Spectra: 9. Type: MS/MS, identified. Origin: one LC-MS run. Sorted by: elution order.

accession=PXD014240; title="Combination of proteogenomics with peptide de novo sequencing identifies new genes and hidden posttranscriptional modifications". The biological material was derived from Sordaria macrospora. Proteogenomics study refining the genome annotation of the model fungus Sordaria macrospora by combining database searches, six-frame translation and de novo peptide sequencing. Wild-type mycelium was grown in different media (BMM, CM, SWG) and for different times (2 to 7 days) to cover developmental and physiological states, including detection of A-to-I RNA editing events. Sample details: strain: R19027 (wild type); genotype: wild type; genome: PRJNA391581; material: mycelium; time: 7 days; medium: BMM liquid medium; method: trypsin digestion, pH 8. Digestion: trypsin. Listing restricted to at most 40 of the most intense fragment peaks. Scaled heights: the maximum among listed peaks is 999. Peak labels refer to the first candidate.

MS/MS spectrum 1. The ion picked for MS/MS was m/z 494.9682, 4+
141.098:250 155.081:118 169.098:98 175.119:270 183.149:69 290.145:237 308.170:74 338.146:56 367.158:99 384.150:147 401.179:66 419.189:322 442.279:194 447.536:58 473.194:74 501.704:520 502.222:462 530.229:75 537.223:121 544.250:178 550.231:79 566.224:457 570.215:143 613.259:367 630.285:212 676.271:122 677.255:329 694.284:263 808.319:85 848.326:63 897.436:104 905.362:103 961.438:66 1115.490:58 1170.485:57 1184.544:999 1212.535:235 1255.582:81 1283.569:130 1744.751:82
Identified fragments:
175.119,y1
290.145,y2
419.189,y3
566.224,y4
694.284,y5
961.438,y8
169.098,b2
537.223,b12 2+
1170.485,b13
1283.569,b14
401.179,y3-H2O
502.222,y4-CH4SO
630.285,y5-CH4SO
676.271,y5-H2O
677.255,y5-NH3
897.436,y8-CH4SO
1744.751,y17-CH4SO
1255.582,a14
384.150,int(PGGGD)
First choice: APGGGDADTHHGPIQM(+15.99)EDR
How sure: 0.99
Theoretical neutral mass: 1975.8443 Da | Matched intensity: 48% | Source protein: Glycosyltransferase family 28 N-terminal domain-containing protein (SMACR_05173, A0A8S8ZVY4) | Observed mass: 1975.844 Da

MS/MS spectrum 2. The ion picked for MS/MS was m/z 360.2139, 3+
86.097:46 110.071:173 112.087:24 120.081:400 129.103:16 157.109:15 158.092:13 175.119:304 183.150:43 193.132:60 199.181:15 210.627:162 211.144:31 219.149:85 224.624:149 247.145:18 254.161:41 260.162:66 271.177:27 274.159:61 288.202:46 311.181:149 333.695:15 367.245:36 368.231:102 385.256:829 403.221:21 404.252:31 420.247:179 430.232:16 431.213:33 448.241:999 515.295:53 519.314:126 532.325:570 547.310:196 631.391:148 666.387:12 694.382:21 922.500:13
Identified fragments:
175.119,y1
288.202,y2
385.256,y3
193.132,y3 2+
532.325,y4
631.391,y5
254.161,b2
311.181,b3
448.241,b4
224.624,b4 2+
547.310,b5
274.159,b5 2+
694.382,b6
157.109,y1-H2O
158.092,y1-NH3
271.177,y2-NH3
367.245,y3-H2O
368.231,y3-NH3
515.295,y4-NH3
430.232,b4-H2O
431.213,b4-NH3
420.247,a4
519.314,a5
666.387,a6
183.150,int(PL-CO)
211.144,int(PL)
219.149,int(VF-CO)
247.145,int(VF)
86.097,imm L/I
110.071,imm H
112.087,imm R-NH3
120.081,imm F
First choice: RPGHVFPLR
How sure: 0.99
Theoretical neutral mass: 1077.6196 Da | Matched intensity: 94% | Source protein: 3,4-dihydroxy-2-butanone 4-phosphate synthase (SMACR_07909, A0A8S8ZRS2) | Observed mass: 1077.620 Da

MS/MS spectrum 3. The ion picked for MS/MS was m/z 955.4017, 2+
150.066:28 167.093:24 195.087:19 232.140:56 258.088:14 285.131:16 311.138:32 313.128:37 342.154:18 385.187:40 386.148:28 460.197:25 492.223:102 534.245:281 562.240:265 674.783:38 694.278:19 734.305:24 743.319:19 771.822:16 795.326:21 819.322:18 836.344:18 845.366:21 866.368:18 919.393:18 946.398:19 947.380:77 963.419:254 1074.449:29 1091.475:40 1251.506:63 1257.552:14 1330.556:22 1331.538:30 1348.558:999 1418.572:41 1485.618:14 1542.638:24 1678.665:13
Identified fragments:
232.140,y2
492.223,y4
694.278,y6
795.326,y7
866.368,y8
963.419,y9
1091.475,y10
1251.506,y11
1348.558,y12
674.783,y12 2+
1485.618,y13
743.319,y13 2+
1542.638,y14
771.822,y14 2+
562.240,b5
819.322,b7
947.380,b8
1418.572,b13
1678.665,b15
1074.449,y10-NH3
1330.556,y12-H2O
1331.538,y12-NH3
734.305,y13-H2O 2+
836.344,y15-H2O 2+
534.245,a5
946.398,parent-H2O 2+
167.093,int(GH-CO)
195.087,int(GH)
258.088,int(PC(+57.02))
311.138,int(YF)
342.154,int(FGH)
386.148,int(PC(+57.02)Q)
First choice: GYFGHPC(+57.02)QPATSDMEGR
How sure: 0.99
Theoretical neutral mass: 1908.7883 Da | Matched intensity: 93% | Source protein: Extracellular serine-rich protein (SMACR_07157, A0A8S8ZQM1) | Observed mass: 1908.789 Da

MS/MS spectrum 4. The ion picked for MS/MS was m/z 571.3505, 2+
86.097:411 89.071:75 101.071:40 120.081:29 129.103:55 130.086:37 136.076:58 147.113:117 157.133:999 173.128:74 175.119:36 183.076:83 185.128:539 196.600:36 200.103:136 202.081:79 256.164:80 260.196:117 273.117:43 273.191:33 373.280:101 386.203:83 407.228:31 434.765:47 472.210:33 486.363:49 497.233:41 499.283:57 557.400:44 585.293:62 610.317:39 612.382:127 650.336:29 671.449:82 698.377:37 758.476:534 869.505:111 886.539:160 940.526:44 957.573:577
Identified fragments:
147.113,y1
260.196,y2
373.280,y3
486.363,y4
557.400,y5
671.449,y6
758.476,y7
886.539,y8
957.573,y9
185.128,b2
256.164,b3
585.293,b6
129.103,y1-H2O
130.086,y1-NH3
869.505,y8-NH3
434.765,y8-H2O 2+
157.133,a2
200.103,int(AQ)
202.081,int(SN)
273.117,int(SNA)
386.203,int(SNAL)
86.097,imm L/I
101.071,imm Q
First choice: AIAQSNALILK
How sure: 0.99
Theoretical neutral mass: 1140.6867 Da | Matched intensity: 84% | Source protein: Signal recognition particle subunit SRP72 (SMACR_07024, A0A8S9A1F2) | Observed mass: 1140.686 Da

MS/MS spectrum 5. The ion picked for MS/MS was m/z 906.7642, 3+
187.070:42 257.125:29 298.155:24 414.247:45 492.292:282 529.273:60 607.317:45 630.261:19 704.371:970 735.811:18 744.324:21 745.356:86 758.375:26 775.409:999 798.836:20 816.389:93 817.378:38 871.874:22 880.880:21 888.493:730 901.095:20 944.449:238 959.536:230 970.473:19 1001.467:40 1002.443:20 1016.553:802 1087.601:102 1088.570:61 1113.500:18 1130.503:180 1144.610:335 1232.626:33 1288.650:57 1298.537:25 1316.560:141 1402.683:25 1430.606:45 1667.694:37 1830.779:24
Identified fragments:
492.292,y4
607.317,y5
704.371,y6
775.409,y7
888.493,y8
959.536,y9
1016.553,y10
1087.601,y11
1144.610,y12
1288.650,y14
1402.683,y15
414.247,b3
529.273,b4
745.356,b6
816.389,b7
944.449,b8
1001.467,b9
1130.503,b10
1316.560,b12
1430.606,b13
744.324,b14 2+
1830.779,b19
758.375,y7-NH3
298.155,b2-NH3
1113.500,b10-NH3
735.811,b14-NH3 2+
871.874,b18-NH3 2+
901.095,parent-NH3 3+
187.070,int(GE)
257.125,int(AQG)
First choice: KWVDSEAQGEGENGSGAGAIAPDAFVR
How sure: 0.99
Theoretical neutral mass: 2717.2681 Da | Matched intensity: 95% | Source protein: RFA2 protein (SMACR_04802, A0A8S9A6W6) | Observed mass: 2717.271 Da

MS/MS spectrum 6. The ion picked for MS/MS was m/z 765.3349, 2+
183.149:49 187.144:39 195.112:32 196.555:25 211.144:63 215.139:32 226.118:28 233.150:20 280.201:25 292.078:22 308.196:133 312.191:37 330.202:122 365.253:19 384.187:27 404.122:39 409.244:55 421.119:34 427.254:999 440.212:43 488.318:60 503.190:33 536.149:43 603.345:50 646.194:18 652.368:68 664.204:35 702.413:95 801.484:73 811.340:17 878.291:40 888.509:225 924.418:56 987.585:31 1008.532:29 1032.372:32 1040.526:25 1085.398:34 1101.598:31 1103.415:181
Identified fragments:
233.150,y2
330.202,y3
427.254,y4
652.368,y7
503.190,b4
878.291,b7
1032.372,b9
1103.415,b10
215.139,y2-H2O
312.191,y3-H2O
409.244,y4-H2O
1085.398,b10-H2O
183.149,int(PL-CO)
195.112,int(PP)
211.144,int(PL)
226.118,int(PGA)
292.078,int(C(+57.02)M)
308.196,int(PPL)
404.122,int(DQC(+57.02))
421.119,int(C(+57.02)ME)
536.149,int(C(+57.02)MED)
First choice: VDQC(+57.02)MEDPGAPPLT
How sure: 0.90
Theoretical neutral mass: 1528.6538 Da | Matched intensity: 69% | Source protein: NodB homology domain-containing protein (SMACR_07191, A0A8S8ZTM7) | Observed mass: 1528.655 Da

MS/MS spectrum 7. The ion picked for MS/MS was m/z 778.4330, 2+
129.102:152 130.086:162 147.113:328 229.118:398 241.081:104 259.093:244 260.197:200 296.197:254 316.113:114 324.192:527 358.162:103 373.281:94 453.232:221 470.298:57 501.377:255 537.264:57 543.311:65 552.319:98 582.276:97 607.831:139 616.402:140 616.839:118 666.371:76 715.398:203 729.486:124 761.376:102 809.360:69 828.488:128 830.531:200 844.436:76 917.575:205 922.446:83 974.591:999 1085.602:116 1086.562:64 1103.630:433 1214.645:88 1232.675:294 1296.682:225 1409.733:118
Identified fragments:
147.113,y1
260.197,y2
373.281,y3
501.377,y4
616.402,y5
729.486,y6
830.531,y7
917.575,y8
974.591,y9
1103.630,y10
552.319,y10 2+
1232.675,y11
616.839,y11 2+
666.371,y12 2+
324.192,b3
453.232,b4
582.276,b5
129.102,y1-H2O
130.086,y1-NH3
543.311,y10-H2O 2+
607.831,y11-H2O 2+
809.360,b8-H2O
922.446,b9-H2O
296.197,a3
229.118,int(VE)
241.081,int(EE-H2O)
259.093,int(EE)
316.113,int(EEG)
358.162,int(VEE)
470.298,int(LDKI)
First choice: (-17.03)-QLVEEGSTLDKIIK
How sure: 0.99
Theoretical neutral mass: 1554.8505 Da | Matched intensity: 84% | Source protein: Ubiquitin carboxyl-terminal hydrolase (SMACR_00977, A0A8S8ZP99) | Observed mass: 1554.851 Da

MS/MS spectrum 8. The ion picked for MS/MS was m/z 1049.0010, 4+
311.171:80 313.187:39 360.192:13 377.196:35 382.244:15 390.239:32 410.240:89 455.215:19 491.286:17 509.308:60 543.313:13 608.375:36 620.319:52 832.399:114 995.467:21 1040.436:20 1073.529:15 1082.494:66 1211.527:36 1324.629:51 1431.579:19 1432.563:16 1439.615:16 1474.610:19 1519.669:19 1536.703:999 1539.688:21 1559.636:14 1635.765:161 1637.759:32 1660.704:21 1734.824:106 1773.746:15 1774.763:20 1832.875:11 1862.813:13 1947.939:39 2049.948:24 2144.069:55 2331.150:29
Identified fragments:
377.196,y3
620.319,y5
832.399,y7
995.467,y8
1082.494,y9
1211.527,y10
1324.629,y11
1536.703,y13
1635.765,y14
1947.939,y17
2144.069,y19
390.239,b3
491.286,b4
1734.824,b15
2049.948,b17
1519.669,y13-NH3
311.171,int(PVN)
313.187,int(VNV)
410.240,int(PVNV)
455.215,int(PDIE)
509.308,int(PVNVV)
608.375,int(PVNVVV)
First choice: IYLTQDEFGLDSHNTEWPVNVVVPDIESYPDKDMAR
How sure: 0.90
Theoretical neutral mass: 4191.9735 Da | Matched intensity: 87% | Source protein: Streptomycin biosynthesis protein StrI (SMACR_04219, A0A8S8ZR15) | Observed mass: 4191.975 Da

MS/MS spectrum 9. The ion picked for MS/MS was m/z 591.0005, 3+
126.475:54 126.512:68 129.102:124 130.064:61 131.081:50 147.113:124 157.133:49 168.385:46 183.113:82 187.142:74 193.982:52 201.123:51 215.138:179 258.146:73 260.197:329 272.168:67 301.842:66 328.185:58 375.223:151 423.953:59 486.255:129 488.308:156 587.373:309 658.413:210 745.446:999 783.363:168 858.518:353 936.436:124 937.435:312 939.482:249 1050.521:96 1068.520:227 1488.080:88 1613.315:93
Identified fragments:
147.113,y1
260.197,y2
375.223,y3
488.308,y4
587.373,y5
658.413,y6
745.446,y7
129.102,y1-H2O
183.113,int(VT-H2O)
187.142,int(TI-CO)
201.123,int(VT)
215.138,int(TI)
258.146,int(SAV)
328.185,int(VLD)
First choice: LNQDEVTIISAVLDLK
How sure: 0.99
Theoretical neutral mass: 1769.9775 Da | Matched intensity: 55% | Source protein: MAM3 protein (SMACR_03450, A0A8S8ZVM4) | Observed mass: 1769.980 Da